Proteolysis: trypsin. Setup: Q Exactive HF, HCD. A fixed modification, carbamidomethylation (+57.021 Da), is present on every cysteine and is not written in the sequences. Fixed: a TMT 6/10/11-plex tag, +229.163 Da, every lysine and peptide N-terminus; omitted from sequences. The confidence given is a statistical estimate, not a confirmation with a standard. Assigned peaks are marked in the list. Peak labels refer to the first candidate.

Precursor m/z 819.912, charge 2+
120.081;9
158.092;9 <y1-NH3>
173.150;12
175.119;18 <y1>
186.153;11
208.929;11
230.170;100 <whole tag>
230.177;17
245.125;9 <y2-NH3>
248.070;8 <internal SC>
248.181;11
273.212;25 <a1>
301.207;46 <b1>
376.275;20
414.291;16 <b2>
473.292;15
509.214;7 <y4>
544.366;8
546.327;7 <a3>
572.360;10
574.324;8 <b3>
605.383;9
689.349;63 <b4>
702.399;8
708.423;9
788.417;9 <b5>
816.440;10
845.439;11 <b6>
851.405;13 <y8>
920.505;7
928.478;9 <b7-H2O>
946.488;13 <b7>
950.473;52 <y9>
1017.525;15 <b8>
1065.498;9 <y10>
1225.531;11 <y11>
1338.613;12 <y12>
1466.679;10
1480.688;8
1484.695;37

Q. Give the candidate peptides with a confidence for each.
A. ALCDVGTAISCSR
Confidence: 99%

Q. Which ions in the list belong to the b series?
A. b1, b2, b3, b4, b5, b6, b7 and b8.